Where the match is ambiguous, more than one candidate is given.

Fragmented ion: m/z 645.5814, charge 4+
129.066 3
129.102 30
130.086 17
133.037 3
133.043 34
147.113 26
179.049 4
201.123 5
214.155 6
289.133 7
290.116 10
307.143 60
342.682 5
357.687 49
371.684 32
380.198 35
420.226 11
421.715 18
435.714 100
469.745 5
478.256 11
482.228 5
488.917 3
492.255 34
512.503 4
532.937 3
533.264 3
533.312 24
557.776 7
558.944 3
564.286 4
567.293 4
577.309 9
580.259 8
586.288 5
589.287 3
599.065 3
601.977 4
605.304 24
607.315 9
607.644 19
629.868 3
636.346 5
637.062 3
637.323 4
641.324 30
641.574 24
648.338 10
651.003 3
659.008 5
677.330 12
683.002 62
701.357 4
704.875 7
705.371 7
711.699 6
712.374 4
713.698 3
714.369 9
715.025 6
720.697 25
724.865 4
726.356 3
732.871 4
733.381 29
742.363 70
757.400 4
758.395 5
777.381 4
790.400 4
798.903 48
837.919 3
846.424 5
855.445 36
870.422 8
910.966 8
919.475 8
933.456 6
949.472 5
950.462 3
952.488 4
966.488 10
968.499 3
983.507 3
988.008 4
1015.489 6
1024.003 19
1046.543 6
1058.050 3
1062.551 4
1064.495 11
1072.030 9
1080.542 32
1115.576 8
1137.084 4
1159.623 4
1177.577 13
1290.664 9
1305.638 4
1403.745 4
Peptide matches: {"ADRVYHQLMGHRPQLEN[Deamidated]LLC[Carbamidomethyl]K": "secure"}
Elemental formula: C111H179N35O32S2; Calculated mass: 2578.2897 Da; Precursor mass error: +2.6 ppm; Matched intensity: 73%; Cleavages seen: 15 of 20; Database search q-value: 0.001; Measured neutral mass: 2578.296 Da; Order not shown by the fragments: A1-D2, R3-Y5, P13-L15
Interpreted peaks: y1-H2O+ at 129.102; y1-NH3+ at 130.086; imm(C(cam)) at 133.043; y1+ at 147.113; y2-H2O+ at 289.133; y2-NH3+ at 290.116; y2+ at 307.143; b6++ at 371.684; y3+ at 420.226; b7++ at 435.714; internal-MGHR at 482.228; b12+++ at 488.917; b8++ at 492.255; y13+++ at 532.937; y4+ at 533.312; b9++ at 557.776; a5+ at 577.309; b10++ at 586.288; y19++++ at 599.065; b5+ at 605.304; y10++ at 636.346; parent-NH3++++ at 641.324; parent-NH3++++ isotope at 641.574; y5+ at 648.338; y16+++ at 659.008; b17+++ at 683.002; y11++ at 704.875; y11++ isotope at 705.371; a6+ at 714.369; b18+++ at 720.697; y12-NH3++ at 724.865; b12++ at 732.871; y12++ at 733.381; b6+ at 742.363; b19+++ at 758.395; y6+ at 777.381; y13++ at 798.903; y14++ at 855.445; b7+ at 870.422; y15-NH3++ at 910.966; y15++ at 919.475; b16++ at 966.488; b8+ at 983.507; y16++ at 988.008; b17-NH3++ at 1015.489; b17++ at 1024.003; b18-NH3++ at 1072.030; b18++ at 1080.542; y9+ at 1115.576; b19++ at 1137.084

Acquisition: Proteolytic enzyme: trypsin. For these measurements the instrument was Orbitrap Exploris 480 and fragmentation was done by HCD.